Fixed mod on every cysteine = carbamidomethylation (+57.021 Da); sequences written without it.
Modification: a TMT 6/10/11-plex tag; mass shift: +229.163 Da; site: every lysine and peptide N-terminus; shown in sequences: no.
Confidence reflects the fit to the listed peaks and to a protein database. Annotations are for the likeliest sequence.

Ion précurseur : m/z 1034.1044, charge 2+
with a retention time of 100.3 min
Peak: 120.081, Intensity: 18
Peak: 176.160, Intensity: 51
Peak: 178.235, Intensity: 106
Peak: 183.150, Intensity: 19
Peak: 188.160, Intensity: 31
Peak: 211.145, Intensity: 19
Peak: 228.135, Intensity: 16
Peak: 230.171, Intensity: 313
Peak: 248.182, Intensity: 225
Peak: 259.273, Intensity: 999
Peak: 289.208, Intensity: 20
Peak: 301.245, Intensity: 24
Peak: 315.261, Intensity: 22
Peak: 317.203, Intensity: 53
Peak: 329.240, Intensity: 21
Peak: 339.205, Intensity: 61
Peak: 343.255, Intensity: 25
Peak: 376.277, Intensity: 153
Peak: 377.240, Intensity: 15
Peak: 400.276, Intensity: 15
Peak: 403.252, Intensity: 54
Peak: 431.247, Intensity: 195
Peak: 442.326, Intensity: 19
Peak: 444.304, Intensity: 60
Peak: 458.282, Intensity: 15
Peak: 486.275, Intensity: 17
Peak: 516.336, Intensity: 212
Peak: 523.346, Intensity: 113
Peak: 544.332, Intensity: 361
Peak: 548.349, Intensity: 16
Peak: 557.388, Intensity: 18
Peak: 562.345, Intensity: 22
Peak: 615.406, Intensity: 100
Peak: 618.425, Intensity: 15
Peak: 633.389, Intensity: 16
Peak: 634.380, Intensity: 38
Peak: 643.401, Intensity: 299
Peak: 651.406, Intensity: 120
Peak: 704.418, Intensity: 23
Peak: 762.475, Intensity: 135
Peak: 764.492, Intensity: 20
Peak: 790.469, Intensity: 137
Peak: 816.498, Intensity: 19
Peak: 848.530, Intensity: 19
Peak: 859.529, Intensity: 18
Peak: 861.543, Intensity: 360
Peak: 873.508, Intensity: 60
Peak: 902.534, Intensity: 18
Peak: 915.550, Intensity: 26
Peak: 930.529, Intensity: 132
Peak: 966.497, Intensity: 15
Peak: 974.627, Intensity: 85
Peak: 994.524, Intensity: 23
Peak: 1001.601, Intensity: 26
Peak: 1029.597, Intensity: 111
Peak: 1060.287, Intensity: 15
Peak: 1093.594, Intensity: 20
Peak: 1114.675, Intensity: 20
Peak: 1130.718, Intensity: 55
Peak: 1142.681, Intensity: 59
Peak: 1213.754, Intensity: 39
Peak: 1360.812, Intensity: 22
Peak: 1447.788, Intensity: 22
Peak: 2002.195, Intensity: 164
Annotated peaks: [(376.277, "y1 +K"), (523.346, "y2 +F"), (651.406, "y3 +Q"), (764.492, "y4 +L"), (861.543, "y5 +P"), (974.627, "y6 +L"), (1130.718, "y8 +GV"), (317.203, "b1 +S"), (431.247, "b2 +N"), (544.332, "b3 +L"), (643.401, "b4 +V"), (790.469, "b5 +F"), (994.524, "b7 +M[+15.9949]G"), (1093.594, "b8 +V"), (634.380, "y3-NH3"), (1213.754, "y9-CH4SO"), (873.508, "b6-CH4SO"), (930.529, "b7-CH4SO"), (1029.597, "b8-CH4SO"), (1142.681, "b9-CH4SO"), (289.208, "a1"), (403.252, "a2"), (516.336, "a3"), (615.406, "a4"), (762.475, "a5"), (183.150, "internal LP-CO"), (211.145, "internal LP"), (228.135, "internal NL"), (339.205, "internal PLQ"), (486.275, "internal PLQF"), (120.081, "imm. F"), (230.171, "tag ion")]
ID: SNLVFM[+15.9949]GVLPLQFK - secure
Modifications: oxidation on M6 | Molecular formula: C92[13C]8H161N19[15N]2O23S | Monoisotopic mass: 2066.2004 Da | Precursor mass error: -3.0 ppm | Share of listed intensity explained: 62% | Bonds covered: 13 of 13 | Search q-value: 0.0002 | From protein: Aconitate hydratase A (citB, P09339) | Organism: Bacillus subtilis

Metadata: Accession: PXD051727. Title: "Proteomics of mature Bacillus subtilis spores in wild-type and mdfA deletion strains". The biological source of the sample is Bacillus subtilis PY79. Sample conditions: strain: PY79; material: mature spores; extract: high pH reversed-phase peptide fraction; fraction: 8. The protease used was trypsin. Spectra were acquired on Orbitrap Fusion.